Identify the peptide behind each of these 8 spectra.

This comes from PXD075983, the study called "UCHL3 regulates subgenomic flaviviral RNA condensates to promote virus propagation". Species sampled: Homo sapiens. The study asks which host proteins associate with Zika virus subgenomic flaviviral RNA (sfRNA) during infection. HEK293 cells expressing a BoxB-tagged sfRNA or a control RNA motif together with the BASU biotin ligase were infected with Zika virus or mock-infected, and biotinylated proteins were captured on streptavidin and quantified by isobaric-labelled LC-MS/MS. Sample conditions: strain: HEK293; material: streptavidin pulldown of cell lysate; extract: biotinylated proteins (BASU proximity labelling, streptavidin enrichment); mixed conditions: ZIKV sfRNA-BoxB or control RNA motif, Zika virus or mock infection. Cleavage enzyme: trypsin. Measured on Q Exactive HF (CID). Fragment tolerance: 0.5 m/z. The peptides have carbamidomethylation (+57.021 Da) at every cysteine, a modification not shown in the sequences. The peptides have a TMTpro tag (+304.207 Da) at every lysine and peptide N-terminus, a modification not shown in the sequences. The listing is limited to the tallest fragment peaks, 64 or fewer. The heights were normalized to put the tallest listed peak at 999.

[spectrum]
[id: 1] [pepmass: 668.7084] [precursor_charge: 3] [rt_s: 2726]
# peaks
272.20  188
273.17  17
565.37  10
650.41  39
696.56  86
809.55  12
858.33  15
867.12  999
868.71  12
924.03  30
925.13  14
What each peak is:
  867.12 b11++
  272.20 y2+
  696.56 b8++
Candidate sequences:
* NQAAQAAKPEDPR	90%
Theoretical neutral mass: 2003.1045 Da | Protein's organism: Homo sapiens

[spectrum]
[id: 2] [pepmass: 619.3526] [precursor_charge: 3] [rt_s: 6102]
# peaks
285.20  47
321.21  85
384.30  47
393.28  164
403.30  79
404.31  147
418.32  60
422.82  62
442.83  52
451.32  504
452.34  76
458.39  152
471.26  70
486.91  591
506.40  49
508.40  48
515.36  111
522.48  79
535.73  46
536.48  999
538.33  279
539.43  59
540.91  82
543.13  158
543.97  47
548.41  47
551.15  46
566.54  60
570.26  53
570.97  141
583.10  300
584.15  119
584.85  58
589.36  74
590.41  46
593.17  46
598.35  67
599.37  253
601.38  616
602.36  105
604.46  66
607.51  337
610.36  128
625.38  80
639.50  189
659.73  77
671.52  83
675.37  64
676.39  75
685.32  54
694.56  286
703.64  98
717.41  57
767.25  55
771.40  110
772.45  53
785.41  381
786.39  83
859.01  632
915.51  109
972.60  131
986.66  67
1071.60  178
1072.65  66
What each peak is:
  536.48 b8++
  486.91 b7++
  451.32 y1+
  785.41 y4+
  607.51 b9-H2O++
  694.56 b11-H2O++
  538.33 y2+
  1071.60 b8+
  393.28 y4++
  458.39 b6++
  972.60 b7+
  515.36 b2+
  915.51 b6+
  703.64 b11++
  786.39 y4+ iso1
  671.52 y10++
  625.38 y3+
  452.34 y1+ iso1
  471.26 y6++
  598.35 b3-H2O+
  1072.65 b8+ iso1
  418.32 b1+
  539.43 y2+ iso1
  442.83 y5++
Candidate sequences:
* LPTDLAGVCSSK	99%
Theoretical neutral mass: 1855.0370 Da | Protein's organism: Homo sapiens

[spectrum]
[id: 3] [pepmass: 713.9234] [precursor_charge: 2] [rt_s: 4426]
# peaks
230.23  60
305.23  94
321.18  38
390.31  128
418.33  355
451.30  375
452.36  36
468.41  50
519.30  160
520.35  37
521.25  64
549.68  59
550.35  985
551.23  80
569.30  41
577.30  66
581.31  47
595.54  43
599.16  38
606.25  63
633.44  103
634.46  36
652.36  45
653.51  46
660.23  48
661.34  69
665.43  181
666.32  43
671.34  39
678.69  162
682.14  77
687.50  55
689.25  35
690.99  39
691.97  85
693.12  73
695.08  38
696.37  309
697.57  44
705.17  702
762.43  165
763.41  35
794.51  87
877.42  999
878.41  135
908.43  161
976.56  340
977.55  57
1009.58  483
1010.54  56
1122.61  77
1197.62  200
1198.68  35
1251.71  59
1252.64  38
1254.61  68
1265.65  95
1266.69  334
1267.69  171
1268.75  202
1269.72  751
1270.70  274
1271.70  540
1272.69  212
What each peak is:
  877.42 b5+
  550.35 y2+
  705.17 parent-H2O++
  1009.58 y6+
  451.30 y1+
  418.33 b1+
  976.56 b6+
  665.43 y3+
  762.43 b4+
  908.43 y5+
  519.30 b2+
  878.41 b5+ iso1
  390.31 a1+
  633.44 b3+
  794.51 y4+
  551.23 y2+ iso1
  977.55 b6+ iso1
  1010.54 y6+ iso1
  666.32 y3+ iso1
  520.35 b2+ iso1
  452.36 y1+ iso1
  634.46 b3+ iso1
  763.41 b4+ iso1
Candidate sequences:
* LTNEDVK	99%
Theoretical neutral mass: 1425.8324 Da | Protein's organism: Homo sapiens

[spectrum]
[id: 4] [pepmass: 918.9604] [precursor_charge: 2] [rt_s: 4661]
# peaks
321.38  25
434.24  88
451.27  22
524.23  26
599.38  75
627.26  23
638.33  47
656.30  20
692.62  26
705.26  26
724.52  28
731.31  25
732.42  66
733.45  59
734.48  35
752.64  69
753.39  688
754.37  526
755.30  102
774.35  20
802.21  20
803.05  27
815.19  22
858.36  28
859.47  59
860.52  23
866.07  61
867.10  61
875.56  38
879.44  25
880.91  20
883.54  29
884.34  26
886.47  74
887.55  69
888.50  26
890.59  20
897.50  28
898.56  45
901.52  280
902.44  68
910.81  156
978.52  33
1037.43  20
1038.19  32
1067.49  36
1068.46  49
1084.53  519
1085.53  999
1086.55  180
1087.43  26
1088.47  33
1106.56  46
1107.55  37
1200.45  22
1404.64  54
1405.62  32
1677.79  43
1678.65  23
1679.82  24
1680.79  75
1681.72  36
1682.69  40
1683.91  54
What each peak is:
  753.39 b4+
  1084.53 y10+
  910.81 parent-NH3++
  434.24 b1+
  859.47 y8+
  638.33 b3+
  1106.56 b8+
  1107.55 b8+ iso1
  1067.49 y10-NH3+
  978.52 b6+
  1088.47 b8-H2O+
  731.31 y6+
  627.26 y5-NH3+
  860.52 y8+ iso1
Candidate sequences:
* EGFDPQGASQLNNR	90%
Theoretical neutral mass: 1835.9087 Da | Protein's organism: Homo sapiens

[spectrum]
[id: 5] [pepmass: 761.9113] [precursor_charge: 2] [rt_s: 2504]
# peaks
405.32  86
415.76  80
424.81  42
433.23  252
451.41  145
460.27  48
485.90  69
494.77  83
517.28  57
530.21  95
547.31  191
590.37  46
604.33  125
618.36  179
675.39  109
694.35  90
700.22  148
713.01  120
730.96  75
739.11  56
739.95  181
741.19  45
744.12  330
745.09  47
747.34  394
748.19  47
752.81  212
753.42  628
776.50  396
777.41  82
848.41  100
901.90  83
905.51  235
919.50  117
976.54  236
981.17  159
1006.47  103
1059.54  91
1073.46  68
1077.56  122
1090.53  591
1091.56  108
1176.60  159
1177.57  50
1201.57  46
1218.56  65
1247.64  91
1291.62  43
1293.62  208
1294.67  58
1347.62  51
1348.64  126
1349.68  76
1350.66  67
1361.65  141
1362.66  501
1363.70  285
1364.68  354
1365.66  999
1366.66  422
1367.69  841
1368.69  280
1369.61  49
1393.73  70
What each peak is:
  1090.53 y11+
  776.50 y8+
  747.34 b4+
  433.23 b1+
  976.54 y10+
  905.51 y9+
  752.81 parent-H2O++
  547.31 b2+
  618.36 b3+
  1176.60 b9+
  1348.64 b11+
  604.33 y6+
  1077.56 b8+
  919.50 b6+
  675.39 y7+
  1091.56 y11+ iso1
  1006.47 b7+
  848.41 b5+
  530.21 b2-NH3+
  1059.54 b8-H2O+
  1247.64 b10+
  405.32 a1+
  777.41 y8+ iso1
  1349.68 b11+ iso1
  1073.46 y11-NH3+
  517.28 y5+
  1177.57 b9+ iso1
  748.19 b4+ iso1
  590.37 a3+
Candidate sequences:
* QNAETASAVATR	99%
Theoretical neutral mass: 1521.8072 Da | Protein's organism: Homo sapiens

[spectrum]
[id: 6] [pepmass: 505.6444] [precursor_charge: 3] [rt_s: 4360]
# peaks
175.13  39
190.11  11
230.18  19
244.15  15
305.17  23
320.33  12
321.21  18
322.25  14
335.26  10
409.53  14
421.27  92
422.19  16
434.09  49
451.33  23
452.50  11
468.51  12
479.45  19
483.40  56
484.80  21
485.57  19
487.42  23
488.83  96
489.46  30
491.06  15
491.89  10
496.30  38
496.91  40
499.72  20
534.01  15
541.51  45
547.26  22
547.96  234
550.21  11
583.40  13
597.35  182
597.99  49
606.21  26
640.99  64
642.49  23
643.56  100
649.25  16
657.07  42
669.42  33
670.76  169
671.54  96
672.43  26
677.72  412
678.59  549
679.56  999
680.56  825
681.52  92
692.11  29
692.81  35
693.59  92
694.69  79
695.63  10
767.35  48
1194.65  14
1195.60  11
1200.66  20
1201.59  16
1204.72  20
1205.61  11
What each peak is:
  547.96 b4++
  597.35 b5++
  670.76 b6++
  421.27 y3+
  483.40 b3++
  541.51 y6++
  175.13 y1+
  305.17 y2-NH3+
  422.19 y3+ iso1
Candidate sequences:
* EKVEVFR	90%
Theoretical neutral mass: 1513.9114 Da | Protein's organism: Homo sapiens

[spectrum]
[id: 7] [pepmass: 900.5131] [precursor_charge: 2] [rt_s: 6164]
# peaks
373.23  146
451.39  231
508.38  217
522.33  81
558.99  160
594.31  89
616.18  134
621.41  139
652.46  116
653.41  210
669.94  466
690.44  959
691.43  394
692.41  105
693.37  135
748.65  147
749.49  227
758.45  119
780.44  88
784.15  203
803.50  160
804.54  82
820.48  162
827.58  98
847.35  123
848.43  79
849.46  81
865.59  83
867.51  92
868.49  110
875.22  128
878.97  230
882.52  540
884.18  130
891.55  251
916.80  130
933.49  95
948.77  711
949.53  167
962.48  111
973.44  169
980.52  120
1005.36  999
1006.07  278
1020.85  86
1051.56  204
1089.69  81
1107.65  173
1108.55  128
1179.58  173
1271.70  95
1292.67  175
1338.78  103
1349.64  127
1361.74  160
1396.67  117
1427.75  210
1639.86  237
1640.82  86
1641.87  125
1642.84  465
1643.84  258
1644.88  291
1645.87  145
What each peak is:
  891.55 parent-H2O++
  451.39 y1+
  749.49 y5+
  508.38 y2+
  1051.56 b7+
  1292.67 b10+
  1179.58 b9+
  1107.65 y9+
  820.48 y6+
  803.50 y6-NH3+
  621.41 y3+
  693.37 b3+
  1349.64 b11+
  980.52 b6+
  962.48 b6-H2O+
  933.49 y7+
  867.51 b5+
  594.31 b2+
  780.44 b4+
  804.54 y6-NH3+ iso1
  1089.69 y9-H2O+
  849.46 b5-H2O+
Candidate sequences:
* CEVSSLAGALGK	99%
Theoretical neutral mass: 1799.0108 Da | Protein's organism: Homo sapiens

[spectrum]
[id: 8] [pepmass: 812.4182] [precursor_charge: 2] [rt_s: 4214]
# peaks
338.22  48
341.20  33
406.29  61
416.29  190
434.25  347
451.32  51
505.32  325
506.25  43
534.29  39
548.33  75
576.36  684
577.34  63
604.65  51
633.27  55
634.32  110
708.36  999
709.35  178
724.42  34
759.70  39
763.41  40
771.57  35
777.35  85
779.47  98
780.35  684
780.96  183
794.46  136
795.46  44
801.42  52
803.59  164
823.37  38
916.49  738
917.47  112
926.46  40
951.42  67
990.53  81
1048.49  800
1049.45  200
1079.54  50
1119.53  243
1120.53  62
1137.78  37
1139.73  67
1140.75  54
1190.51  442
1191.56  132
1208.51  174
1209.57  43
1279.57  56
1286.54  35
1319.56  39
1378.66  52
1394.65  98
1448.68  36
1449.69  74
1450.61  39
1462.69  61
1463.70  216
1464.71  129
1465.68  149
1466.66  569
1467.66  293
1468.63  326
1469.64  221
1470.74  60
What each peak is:
  708.36 y6+
  1048.49 y9+
  916.49 b6+
  576.36 b3+
  1190.51 y11+
  434.25 b1+
  505.32 b2+
  1119.53 y10+
  1049.45 y9+ iso1
  416.29 y4+
  709.35 y6+ iso1
  1208.51 b8+
  803.59 parent-H2O++
  917.47 b6+ iso1
  548.33 a3+
  1449.69 b11+
  951.42 y8+
  577.34 b3+ iso1
  1120.53 y10+ iso1
  406.29 a1+
  1279.57 b9+
  1378.66 b10+
  801.42 b5+
  1079.54 b7+
  1209.57 b8+ iso1
  506.25 b2+ iso1
  1450.61 b11+ iso1
  823.37 y7+
Candidate sequences:
* EAAPQDYEAVAR	99%
Theoretical neutral mass: 1622.8225 Da | Protein's organism: Homo sapiens